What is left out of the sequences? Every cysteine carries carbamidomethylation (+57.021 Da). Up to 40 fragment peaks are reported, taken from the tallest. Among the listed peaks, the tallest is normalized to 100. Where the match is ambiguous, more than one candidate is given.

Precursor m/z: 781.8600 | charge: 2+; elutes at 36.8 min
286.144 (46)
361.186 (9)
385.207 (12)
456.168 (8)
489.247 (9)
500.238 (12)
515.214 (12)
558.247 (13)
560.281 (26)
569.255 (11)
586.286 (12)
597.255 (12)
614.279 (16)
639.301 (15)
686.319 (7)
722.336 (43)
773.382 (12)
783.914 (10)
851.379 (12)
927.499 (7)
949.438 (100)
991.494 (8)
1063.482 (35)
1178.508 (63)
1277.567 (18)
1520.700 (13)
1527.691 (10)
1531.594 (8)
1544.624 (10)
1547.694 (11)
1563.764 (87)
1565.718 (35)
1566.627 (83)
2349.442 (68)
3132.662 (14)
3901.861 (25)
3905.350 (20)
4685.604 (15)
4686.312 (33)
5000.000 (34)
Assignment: DGLVDNPEYAQGER [99%]
Monoisotopic mass: 1561.7009 Da
Mass error: +2.9 ppm
Matched intensity: 39%
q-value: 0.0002
Order not fixed by the main ion series: D1-L3, P7-Y9, G12-R14
Ions assigned: y8 949.438 | y10 1178.508 | b3 286.144 | y9 1063.482 | y5 560.281 | y11 1277.567 | b6 614.279 | y11^2 639.301 | b4 385.207 | b6-17 597.255 | b5 500.238 | a6 586.286 | y3 361.186 | y4 489.247

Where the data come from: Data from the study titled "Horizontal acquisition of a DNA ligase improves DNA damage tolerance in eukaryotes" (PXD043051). organism=Adineta vaga. The sample: material: whole animal soluble protein extract. Proteins were digested with trypsin. The mass spectrometer used for acquisition was timsTOF Pro.